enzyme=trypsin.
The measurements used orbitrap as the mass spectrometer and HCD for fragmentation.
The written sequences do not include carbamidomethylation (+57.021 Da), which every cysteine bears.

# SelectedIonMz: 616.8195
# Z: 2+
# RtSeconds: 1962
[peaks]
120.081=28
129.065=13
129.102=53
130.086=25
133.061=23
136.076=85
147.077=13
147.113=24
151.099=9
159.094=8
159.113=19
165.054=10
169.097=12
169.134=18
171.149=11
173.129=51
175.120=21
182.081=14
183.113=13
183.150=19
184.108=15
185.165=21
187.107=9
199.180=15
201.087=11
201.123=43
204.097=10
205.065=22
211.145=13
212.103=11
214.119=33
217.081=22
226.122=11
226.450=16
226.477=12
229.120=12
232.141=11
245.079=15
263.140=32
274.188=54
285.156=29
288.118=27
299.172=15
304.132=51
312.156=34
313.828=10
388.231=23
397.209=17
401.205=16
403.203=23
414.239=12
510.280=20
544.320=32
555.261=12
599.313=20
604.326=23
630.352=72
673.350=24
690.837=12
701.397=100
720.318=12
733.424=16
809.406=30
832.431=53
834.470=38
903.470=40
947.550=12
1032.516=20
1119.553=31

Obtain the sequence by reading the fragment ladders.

Given a precursor m/z of 616.8195 and a charge of 2+, the neutral mass equals 1231.624 Da.

The y ladder begins at 19.018 (water plus a proton) and is read from the C-terminus:
y1 175.120: +156.102 = R
y2 274.188: +99.068 = V
y ion 630.352: +356.164 = a stretch that the mass alone does not identify
y ion 701.397: +71.045 = A
y ion 832.431: +131.034 = M
y ion 903.470: +71.039 = A
y ion 1032.516: +129.046 = E
y ion 1119.553: +87.037 = S
Between the last y ion and the whole peptide (MH+): 113.08 = L/I

Beginning at a proton (1.007), read the b ions from the N-terminus:
b2 201.123: +200.116 = a gap consistent with L/I + S, or T + V
b4 401.205: +200.082 = a gap consistent with A + E

These singly charged ions give only part of the sequence: LSEAMA[356.164]VR. Read L as L or I.

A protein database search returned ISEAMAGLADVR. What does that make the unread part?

GLAD weighs 356.170, for the gap of 356.164.
Peptide mass: 1231.623 Da (calculated).

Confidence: 99%
Fragment ions:
m/z 701.397: y7+
m/z 630.352: y6+
m/z 274.188: y2+
m/z 832.431: y8+
m/z 173.129: a2+
m/z 201.123: b2+
m/z 903.470: y9+
m/z 312.156: b3-H2O+
m/z 1119.553: y11+
m/z 288.118: internal-SEA
m/z 175.120: y1+
m/z 1032.516: y10+
m/z 401.205: b4+
m/z 183.113: b2-H2O+